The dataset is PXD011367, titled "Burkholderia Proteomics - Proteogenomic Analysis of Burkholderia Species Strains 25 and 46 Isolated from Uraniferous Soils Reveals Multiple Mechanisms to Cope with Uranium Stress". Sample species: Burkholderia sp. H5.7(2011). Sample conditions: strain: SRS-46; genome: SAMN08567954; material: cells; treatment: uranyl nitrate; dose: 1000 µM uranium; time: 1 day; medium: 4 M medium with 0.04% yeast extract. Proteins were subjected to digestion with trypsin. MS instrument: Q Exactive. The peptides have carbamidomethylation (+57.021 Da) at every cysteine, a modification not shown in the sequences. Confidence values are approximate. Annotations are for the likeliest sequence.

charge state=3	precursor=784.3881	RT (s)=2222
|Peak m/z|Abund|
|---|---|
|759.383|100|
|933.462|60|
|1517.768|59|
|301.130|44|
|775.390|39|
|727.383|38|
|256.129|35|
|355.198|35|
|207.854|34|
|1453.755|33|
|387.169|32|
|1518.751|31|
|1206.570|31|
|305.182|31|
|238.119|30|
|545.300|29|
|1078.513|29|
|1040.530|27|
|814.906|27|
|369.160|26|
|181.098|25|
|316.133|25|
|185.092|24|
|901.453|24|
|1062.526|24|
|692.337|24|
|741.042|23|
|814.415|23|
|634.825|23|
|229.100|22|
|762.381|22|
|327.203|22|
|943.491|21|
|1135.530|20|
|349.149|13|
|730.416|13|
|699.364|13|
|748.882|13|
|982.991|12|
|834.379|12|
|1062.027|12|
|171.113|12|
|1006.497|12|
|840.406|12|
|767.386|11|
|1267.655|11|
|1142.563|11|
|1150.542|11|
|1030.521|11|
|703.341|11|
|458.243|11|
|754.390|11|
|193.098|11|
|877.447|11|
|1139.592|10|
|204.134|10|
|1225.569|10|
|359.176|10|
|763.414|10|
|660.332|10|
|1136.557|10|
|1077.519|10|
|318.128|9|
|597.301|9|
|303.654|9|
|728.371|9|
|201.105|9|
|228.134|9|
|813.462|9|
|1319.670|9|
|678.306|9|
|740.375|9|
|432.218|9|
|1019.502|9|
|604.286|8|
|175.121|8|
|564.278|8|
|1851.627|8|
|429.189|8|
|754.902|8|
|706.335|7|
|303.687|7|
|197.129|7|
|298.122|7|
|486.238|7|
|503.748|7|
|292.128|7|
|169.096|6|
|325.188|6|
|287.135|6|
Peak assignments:
175.121 → y1
201.105 → a2
228.134 → internal AVG
229.100 → b2
238.119 → internal PSA-18
256.129 → internal PSA
287.135 → y2-17
298.122 → b3-18
316.133 → b3
349.149 → internal GYQ
355.198 → internal PSAV
359.176 → a4
369.160 → b4-18
387.169 → b4
432.218 → y3
458.243 → a5
486.238 → b5
503.748 → y8^2
545.300 → y4
660.332 → y11^2
706.335 → b7
727.383 → y13-64^2
730.416 → y6
759.383 → y13^2
813.462 → y7-64
814.415 → y14-18^2
814.906 → y14-17^2
834.379 → b8
877.447 → y7
901.453 → y16-64^2
933.462 → y16^2
982.991 → y17^2
1006.497 → y8
1062.027 → y19^2
1062.526 → y19^2 M+1
1135.530 → y9
1206.570 → y10
1319.670 → y11
1453.755 → y13-64
1517.768 → y13
Proposed peptide: MPSAVGYQPTLAEEM[Oxidation]GKLQER
Probability correct: 99%
Molecular formula: C100H163N27O34S2; Precursor error: +5.4 ppm; Bond coverage: 15 of 20; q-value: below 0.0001; Measured neutral mass: 2350.142 Da; Order not shown by the fragments: M1-P2, G6-Y7, P9-T10, G16-K17, Q19-E20